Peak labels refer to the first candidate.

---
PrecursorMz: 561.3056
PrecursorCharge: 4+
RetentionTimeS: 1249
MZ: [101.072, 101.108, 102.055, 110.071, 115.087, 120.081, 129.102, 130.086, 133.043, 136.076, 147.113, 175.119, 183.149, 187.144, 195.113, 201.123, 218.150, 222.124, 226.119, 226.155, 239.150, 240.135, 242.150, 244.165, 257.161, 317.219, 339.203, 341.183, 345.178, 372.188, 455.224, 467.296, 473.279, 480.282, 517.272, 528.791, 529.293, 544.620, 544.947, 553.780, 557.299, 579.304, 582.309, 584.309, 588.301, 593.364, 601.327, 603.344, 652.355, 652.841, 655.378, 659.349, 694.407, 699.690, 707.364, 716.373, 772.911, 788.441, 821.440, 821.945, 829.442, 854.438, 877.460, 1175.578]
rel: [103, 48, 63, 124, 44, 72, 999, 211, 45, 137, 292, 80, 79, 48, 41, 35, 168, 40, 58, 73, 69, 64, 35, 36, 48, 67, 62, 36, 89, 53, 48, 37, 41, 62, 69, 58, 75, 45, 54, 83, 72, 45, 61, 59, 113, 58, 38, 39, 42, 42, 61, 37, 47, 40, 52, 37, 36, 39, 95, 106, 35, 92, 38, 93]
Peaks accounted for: 147.113 is y1; 218.150 is y2; 317.219 is y3; 480.282 is y4; 593.364 is y5; 694.407 is y6; 854.438 is y7; 1175.578 is y10; 588.301 is y10^2+; 652.355 is y11^2+; 716.373 is y12^2+; 772.911 is y13^2+; 821.440 is y14^2+; 345.178 is b3; 473.279 is b4; 601.327 is b5; 129.102 is y1-H2O; 130.086 is y1-NH3; 201.123 is y2-NH3; 339.203 is y6-NH3^2+; 579.304 is y10-H2O^2+; 707.364 is y12-H2O^2+; 584.309 is b5-NH3; 341.183 is b6-NH3^2+; 101.108 is a1; 226.119 is internal-QP; 226.155 is internal-KP; 242.150 is internal-LQ; 257.161 is internal-KQ; 372.188 is internal-DKQ; 467.296 is internal-KQPL; 101.072 is imm Q; 110.071 is imm H; 133.043 is imm C(cam); 136.076 is imm Y; 821.945 is y14^2+ isotope
What it could be:
#1 KTDKQPLQKPSHC(cam)TIYVAK	99%
Modified residues: carbamidomethylation on C13
Chemical formula: C99H164N28O29S
Share of listed intensity explained: 71%
Cleavages seen: 14 of 18
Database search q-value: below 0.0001
Observed mass: 2241.193 Da

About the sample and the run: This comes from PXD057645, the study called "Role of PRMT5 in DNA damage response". Source organism: Homo sapiens. Experimental condition: treatment: untreated. Proteolytic enzyme: trypsin. Fragment spectra were generated by HCD and measured on Orbitrap Exploris 240.